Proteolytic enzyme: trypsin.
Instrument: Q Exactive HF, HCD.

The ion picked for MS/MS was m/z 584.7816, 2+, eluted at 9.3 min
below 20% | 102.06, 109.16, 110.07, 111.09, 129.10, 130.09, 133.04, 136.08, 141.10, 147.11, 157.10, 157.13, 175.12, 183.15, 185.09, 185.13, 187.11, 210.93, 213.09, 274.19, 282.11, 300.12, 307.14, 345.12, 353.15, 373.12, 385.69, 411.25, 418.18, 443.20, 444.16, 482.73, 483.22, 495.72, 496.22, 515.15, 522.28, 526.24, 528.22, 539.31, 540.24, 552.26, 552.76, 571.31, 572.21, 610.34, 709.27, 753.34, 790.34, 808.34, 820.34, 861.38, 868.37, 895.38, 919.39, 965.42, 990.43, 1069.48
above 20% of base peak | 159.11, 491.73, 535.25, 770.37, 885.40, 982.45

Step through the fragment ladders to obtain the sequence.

Precursor: m/z 584.7816; charge: 2+; neutral mass: 1167.549 Da.

y series, read from the C-terminus, beginning at water plus a proton (19.018):
y1 175.12: +156.10 = R
y2 274.19: +99.07 = V
y3 411.25: +137.06 = H
y4 539.31: +128.06 = Q
y5 610.34: +71.03 = A
y6 770.37: +160.03 = C(+57.02)
y7 885.40: +115.03 = D
y8 982.45: +97.05 = P
y9 1069.48: +87.03 = S
Gap between the last y ion and the whole peptide (MH+): 99.08 = V

We read the b series from the N-terminus, starting from a proton (1.007):
b2 187.11: +186.10 = maybe S + V; order not shown
b 895.38: +708.27 = residues not identified by this step
Beyond the last b ion, up to the whole peptide (MH+, less water): 255.17 = maybe R + V; order not shown

The matching peptide is VSPDC[+57.0215]AQHVR; 1167.545 Da is its calculated mass.

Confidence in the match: high
Labelled peaks:
mz,ion
110.07,imm(H)
133.04,imm(C(cam))
157.10,internal SP-28
159.11,a2
175.12,y1
185.09,internal SP
187.11,b2
213.09,internal PD
274.19,y2
282.11,internal SPD-18
300.12,internal SPD
373.12,internal PDC[+57.0215]
385.69,y6(2+)
411.25,y3
443.20,y7(2+)
444.16,internal PDC[+57.0215]A
482.73,y8-18(2+)
483.22,y8-17(2+)
491.73,y8(2+)
522.28,y4-17
526.24,y9-18(2+)
535.25,y9(2+)
539.31,y4
572.21,internal PDC[+57.0215]AQ
610.34,y5
709.27,internal PDC[+57.0215]AQH
753.34,y6-17
770.37,y6
868.37,y7-17
885.40,y7
895.38,b8
965.42,y8-17
982.45,y8
1069.48,y9